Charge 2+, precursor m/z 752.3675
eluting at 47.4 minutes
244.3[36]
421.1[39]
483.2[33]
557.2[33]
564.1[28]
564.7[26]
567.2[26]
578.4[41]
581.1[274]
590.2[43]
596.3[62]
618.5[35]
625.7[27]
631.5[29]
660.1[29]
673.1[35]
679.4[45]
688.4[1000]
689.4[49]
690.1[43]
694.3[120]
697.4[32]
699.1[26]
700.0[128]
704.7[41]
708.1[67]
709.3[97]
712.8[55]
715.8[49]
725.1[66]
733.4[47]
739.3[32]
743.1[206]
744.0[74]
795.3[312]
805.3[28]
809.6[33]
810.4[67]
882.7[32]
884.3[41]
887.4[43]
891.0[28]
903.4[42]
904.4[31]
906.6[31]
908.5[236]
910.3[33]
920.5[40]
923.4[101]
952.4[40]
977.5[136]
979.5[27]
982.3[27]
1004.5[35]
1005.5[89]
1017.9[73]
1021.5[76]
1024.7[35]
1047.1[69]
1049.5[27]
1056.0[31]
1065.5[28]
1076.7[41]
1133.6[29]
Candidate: GAPEQIITLC(+57.02)NC(+57.02)K - very strong
PTMs: carbamidomethylation on C10 and carbamidomethylation on C12 | Formula: C62H106N18O21S2 | Bond coverage: 7 of 12 | Stretches of unproven order: G1-A2, P3-Q5, N11-K13
Labelled peaks: y11++ 688.4 | y6 795.3 | y4 581.1 | y7 908.5 | p-H2O++ 743.1 | y5 694.3 | b9 923.4 | b7 709.3 | y8 1021.5 | b8 810.4 | b6 596.3 | b6-H2O 578.4 | y3 421.1 | y8-NH3 1004.5 | b5 483.2 | b9-NH3 906.6 | b10-H2O 1065.5

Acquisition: Protease for the digest: trypsin. How were the ions fragmented? By CID. The fragment scans are low resolution (about ±0.5 m/z).